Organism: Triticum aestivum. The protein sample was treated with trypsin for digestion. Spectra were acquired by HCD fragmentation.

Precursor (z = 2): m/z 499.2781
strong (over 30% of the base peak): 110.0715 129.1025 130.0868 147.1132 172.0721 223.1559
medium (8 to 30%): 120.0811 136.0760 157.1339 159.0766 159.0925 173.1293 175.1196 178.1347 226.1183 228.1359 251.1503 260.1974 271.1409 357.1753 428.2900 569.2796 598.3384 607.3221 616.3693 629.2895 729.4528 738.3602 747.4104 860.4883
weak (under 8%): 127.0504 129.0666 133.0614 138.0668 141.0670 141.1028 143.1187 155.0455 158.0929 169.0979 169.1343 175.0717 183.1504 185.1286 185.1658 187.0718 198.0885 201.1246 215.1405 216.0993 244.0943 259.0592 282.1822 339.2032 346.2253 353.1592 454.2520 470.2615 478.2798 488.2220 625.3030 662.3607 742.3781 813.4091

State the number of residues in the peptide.
Length: 8 residues.

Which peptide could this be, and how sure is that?
HILNEMLK (prob. 99%)

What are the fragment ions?
110.07: imm H | 129.10: y1-18 | 130.09: y1-17 | 147.11: y1 | 223.16: a2 | 251.15: b2 | 260.20: y2 | 346.23: b3-18 | 357.18: int(LNE) | 470.26: int(ILNE) | 478.28: b4 | 488.22: int(LNEM) | 607.32: b5 | 738.36: b6 | 747.41: y6 | 860.49: y7

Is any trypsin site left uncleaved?
None were missed.